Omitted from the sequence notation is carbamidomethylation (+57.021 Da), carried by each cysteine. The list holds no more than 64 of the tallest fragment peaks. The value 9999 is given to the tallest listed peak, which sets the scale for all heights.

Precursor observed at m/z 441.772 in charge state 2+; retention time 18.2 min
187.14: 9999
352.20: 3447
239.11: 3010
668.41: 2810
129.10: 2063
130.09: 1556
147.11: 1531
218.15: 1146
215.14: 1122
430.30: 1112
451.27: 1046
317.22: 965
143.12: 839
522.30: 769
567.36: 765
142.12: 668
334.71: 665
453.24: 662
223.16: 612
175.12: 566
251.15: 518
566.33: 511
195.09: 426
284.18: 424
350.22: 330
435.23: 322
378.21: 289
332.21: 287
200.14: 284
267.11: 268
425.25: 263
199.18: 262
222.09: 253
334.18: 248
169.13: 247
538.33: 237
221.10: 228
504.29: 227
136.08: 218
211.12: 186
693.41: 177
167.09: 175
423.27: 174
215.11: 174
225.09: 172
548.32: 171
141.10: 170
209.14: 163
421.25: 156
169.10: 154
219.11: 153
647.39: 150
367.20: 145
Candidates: {"TITHIVAK": 0.99}
Modified residues: none; Monoisotopic mass: 881.5335 Da; Intensity explained: 84%; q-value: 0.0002; Residues whose order the peaks leave open: T1-I2
Peak assignments: y1-H2O+ (129.10), y1-NH3+ (130.09), y1+ (147.11), a2+ (187.14), y2-H2O+ (200.14), internal-TH-CO (211.12), b2+ (215.14), y2+ (218.15), internal-TH-H2O (221.10), internal-HI-CO (223.16), internal-TH (239.11), internal-HI (251.15), y5++ (284.18), y3+ (317.22), internal-ITH-H2O (334.18), y6++ (334.71), internal-HIV (350.22), internal-ITH (352.20), internal-HIVA (421.25), a4+ (425.25), y4+ (430.30), b4-H2O+ (435.23), internal-THIV (451.27), b4+ (453.24), a5+ (538.33), b5-H2O+ (548.32), b5+ (566.33), y5+ (567.36), b6-H2O+ (647.39), y6+ (668.41)

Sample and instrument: Taxon: Mus musculus. The sample: material: male germ cells; fraction: fraction 4. The enzyme used for digestion was trypsin. These are HCD spectra acquired on Q Exactive HF.